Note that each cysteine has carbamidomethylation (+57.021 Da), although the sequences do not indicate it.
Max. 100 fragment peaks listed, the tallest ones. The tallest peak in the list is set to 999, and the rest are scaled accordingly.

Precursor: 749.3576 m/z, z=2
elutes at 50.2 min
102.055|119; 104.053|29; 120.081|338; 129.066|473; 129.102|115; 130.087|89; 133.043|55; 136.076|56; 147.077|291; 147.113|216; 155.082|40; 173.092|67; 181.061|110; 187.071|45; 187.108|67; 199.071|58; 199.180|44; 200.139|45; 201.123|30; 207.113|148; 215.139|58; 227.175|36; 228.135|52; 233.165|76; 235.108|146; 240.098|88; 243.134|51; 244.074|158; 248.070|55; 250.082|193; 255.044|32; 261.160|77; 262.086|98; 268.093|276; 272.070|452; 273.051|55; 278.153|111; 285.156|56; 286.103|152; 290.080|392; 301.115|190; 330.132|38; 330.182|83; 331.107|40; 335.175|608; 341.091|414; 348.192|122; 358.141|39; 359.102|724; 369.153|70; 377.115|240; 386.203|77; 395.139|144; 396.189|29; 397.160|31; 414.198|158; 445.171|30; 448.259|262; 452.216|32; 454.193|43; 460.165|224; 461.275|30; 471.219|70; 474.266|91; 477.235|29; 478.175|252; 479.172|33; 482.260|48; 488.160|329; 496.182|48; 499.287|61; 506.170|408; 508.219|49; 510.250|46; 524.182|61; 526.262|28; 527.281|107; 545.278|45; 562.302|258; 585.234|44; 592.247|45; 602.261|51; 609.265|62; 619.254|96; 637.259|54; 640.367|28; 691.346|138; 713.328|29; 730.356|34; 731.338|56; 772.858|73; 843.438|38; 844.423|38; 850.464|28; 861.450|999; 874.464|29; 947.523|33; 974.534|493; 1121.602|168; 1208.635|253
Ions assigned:
ion	m/z
y_1 +K	147.113
y_2 +M	278.153
y_3 +G	335.175
y_4 +I	448.259
y_5 +N	562.302
y_6 +E	691.346
y_8 +LG	861.450
y_9 +L	974.534
y_10 +F	1121.602
y_11 +S	1208.635
b_2 +EC	290.080
b_3 +S	377.115
b_4 +F	524.182
b_5 +L	637.259
y_1-18	129.102
y_1-17	130.087
y_5-17	545.278
y_7-18	730.356
y_7-17	731.338
y_8-18	843.438
y_8-17	844.423
b_2-18	272.070
b_3-18	359.102
b_4-18	506.170
b_5-18	619.254
a_1	102.055
a_2	262.086
a_4	496.182
int GE	187.071
int LL-28	199.180
int NI-28	200.139
int SF-28	207.113
int LL	227.175
int NI	228.135
int FL-28	233.165
int SF	235.108
int CS	248.070
int FL	261.160
int NIG	285.156
int GEN	301.115
int SFL-18	330.182
int SFL	348.192
int CSF	395.139
int LGEN	414.198
int SFLL	461.275
int CSFL	508.219
M immonium	104.053
F immonium	120.081
C(cam) immonium	133.043
Leading candidate: ECSFLLGENIGMK
Certainty: 0.99
Backbone bonds with an ion: 10 of 12
Observed mass: 1496.701 Da
Peptide ends: one end was not made by the enzyme

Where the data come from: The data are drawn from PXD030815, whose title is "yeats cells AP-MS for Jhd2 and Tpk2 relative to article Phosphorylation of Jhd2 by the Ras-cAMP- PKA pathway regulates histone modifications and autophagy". The origin of the sample is Saccharomyces cerevisiae. Conditions of this sample: material: affinity-purified protein complexes from cell lysate; medium: YPD rich medium; time: grown to OD600 1.0; extract: anti-FLAG or IgG bead affinity purification, on-bead trypsin digest. Proteolysis was carried out with trypsin. Mass spectrometer Q Exactive HF, fragmentation HCD.